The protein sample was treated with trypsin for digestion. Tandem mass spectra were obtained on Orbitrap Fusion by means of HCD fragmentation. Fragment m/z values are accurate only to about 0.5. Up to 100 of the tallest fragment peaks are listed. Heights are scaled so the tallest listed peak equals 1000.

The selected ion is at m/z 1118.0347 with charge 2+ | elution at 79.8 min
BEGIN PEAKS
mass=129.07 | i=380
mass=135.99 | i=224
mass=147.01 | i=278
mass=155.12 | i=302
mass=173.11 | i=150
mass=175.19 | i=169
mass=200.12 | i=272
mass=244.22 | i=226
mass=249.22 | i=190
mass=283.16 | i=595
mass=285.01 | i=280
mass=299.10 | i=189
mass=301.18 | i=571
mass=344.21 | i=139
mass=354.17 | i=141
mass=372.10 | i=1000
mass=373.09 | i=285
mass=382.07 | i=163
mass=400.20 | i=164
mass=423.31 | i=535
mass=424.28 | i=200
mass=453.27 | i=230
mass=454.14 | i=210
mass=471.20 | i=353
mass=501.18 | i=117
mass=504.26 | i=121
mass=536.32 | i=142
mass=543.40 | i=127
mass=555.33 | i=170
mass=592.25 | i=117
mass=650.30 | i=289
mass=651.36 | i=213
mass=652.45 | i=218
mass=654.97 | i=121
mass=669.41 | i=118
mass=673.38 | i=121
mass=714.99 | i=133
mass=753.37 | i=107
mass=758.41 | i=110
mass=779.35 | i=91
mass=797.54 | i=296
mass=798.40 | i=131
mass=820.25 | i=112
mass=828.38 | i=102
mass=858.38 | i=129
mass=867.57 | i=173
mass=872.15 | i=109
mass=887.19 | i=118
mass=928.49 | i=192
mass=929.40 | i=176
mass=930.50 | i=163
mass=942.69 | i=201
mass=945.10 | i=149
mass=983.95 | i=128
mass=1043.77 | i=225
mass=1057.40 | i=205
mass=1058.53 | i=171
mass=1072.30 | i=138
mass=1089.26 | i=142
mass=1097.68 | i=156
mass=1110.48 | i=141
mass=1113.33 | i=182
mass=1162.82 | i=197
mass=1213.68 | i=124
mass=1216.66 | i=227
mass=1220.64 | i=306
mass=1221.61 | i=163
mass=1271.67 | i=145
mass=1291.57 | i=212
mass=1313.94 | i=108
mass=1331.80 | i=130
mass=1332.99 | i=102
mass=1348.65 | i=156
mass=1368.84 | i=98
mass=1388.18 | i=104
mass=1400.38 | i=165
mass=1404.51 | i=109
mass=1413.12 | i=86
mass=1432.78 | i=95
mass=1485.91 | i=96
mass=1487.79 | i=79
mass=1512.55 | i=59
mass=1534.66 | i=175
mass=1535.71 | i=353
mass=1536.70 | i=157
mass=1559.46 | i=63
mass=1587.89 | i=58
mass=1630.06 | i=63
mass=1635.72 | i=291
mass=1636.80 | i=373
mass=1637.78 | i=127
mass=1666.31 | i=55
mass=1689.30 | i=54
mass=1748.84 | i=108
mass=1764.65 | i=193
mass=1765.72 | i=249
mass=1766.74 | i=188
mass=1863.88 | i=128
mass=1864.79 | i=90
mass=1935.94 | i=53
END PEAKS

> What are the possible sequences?
ATQAVETGEQYEMFNIYIK
Estimated probability: 0.99
Lower-ranked matches: n/a

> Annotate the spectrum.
{"129.07": "y(1)-H2O", "135.99": "imm(Y)", "147.01": "y(1)", "155.12": "b(2)-H2O", "173.11": "b(2)", "283.16": "b(3)-H2O", "301.18": "b(3)", "344.21": "a(4)", "354.17": "b(4)-H2O", "372.10": "b(4)", "373.09": "b(4) iso1", "423.31": "y(3)", "424.28": "y(3) iso1", "453.27": "b(5)-H2O", "471.20": "b(5)", "536.32": "y(4)", "650.30": "y(5)", "673.38": "a(7)", "758.41": "b(8)", "779.35": "y(6)-H2O", "797.54": "y(6)", "798.40": "y(6) iso1", "887.19": "b(9)", "928.49": "y(7)", "1057.40": "y(8)", "1058.53": "y(8) iso1", "1220.64": "y(9)", "1221.61": "y(9) iso1", "1348.65": "y(10)", "1534.66": "y(12)", "1635.72": "y(13)", "1764.65": "y(14)", "1765.72": "y(14) iso1", "1863.88": "y(15)", "1864.79": "y(15) iso1"}

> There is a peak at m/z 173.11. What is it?
That peak, m/z 173.11, is b(2): the first 2 residues (AT), charge 1+.

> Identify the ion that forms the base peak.
mz=372.10; ion=b(4); description=the first 4 residues (ATQA), charge 1+